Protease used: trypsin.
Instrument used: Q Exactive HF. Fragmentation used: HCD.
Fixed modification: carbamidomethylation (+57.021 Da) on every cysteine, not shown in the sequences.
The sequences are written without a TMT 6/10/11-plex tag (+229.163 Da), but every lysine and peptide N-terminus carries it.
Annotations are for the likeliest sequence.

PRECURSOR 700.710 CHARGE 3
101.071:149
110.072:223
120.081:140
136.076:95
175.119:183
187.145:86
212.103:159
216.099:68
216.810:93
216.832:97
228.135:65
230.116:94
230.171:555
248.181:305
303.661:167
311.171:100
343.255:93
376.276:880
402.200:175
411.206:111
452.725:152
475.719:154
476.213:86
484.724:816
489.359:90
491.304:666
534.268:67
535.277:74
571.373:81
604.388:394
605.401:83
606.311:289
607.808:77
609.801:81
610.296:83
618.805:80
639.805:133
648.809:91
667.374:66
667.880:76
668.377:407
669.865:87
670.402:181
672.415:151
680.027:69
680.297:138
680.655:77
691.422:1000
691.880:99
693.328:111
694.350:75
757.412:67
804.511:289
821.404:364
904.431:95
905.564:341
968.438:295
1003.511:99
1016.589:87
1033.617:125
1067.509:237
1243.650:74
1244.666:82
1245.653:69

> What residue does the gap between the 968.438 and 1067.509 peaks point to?
Peak-to-peak difference 99.071; matches valine (V), residue mass 99.068.

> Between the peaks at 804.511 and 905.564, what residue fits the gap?
The peaks are 101.053 apart, matching threonine (T) with residue mass 101.048.

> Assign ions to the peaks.
  101.07 Q immonium
  212.10 internal-QT-H2O
  216.10 internal-SQ
  228.14 internal-VQ
  230.12 internal-QT
  230.17 intact tag
  376.28 y1
  491.30 y2
  535.28 b3
  604.39 y3
  606.31 b4
  691.42 y4
  804.51 y5
  821.40 b6
  905.56 y6
  968.44 b7
  1003.51 b8-CH4SO
  1016.59 y7-NH3
  1033.62 y7
  1067.51 b8

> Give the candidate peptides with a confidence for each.
GM[Oxidation]TASQM[Oxidation]VQTLSLDK (prob. 0.99)